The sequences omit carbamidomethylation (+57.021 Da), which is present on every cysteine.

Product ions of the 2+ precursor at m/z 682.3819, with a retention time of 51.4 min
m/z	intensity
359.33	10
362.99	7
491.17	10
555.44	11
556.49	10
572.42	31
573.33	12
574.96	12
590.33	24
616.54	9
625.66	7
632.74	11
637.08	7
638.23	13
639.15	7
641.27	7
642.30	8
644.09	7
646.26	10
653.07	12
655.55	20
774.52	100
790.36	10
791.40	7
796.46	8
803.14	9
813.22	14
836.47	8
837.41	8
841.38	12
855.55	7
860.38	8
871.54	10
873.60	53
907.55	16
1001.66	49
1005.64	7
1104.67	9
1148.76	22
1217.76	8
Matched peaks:
m/z 774.52: y8
m/z 873.60: y9
m/z 1001.66: y10
m/z 572.42: y6
m/z 590.33: b5
m/z 1148.76: y11
m/z 655.55: y7-H2O
m/z 574.96: y11^2
m/z 555.44: y6-NH3
m/z 359.33: y3
m/z 491.17: b4
m/z 616.54: y12-H2O^2
m/z 1104.67: b11
m/z 1217.76: b12
m/z 1005.64: b10
m/z 625.66: y12^2
m/z 855.55: y9-H2O
Peptide: NTFQVTTGGVVLK, probability 99%
PTMs: none | Monoisotopic mass: 1362.7507 Da | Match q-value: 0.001 | Observed mass: 1362.749 Da | Specificity: one end was not made by the enzyme | Order not fixed by the main ion series: G8-V10

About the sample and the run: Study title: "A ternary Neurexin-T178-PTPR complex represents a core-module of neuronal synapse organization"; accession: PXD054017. Organisms in this study: Mus musculus and Rattus norvegicus. Recorded for this sample: material: brain membrane fraction; genotype: HA-NLGN1 knock-in; treatment: affinity purification with anti-HA-NLGN1; method: Orbitrap Elite, CID top10. Enzyme used for proteolysis: trypsin. MS2 resolution: low (0.5 m/z tolerance).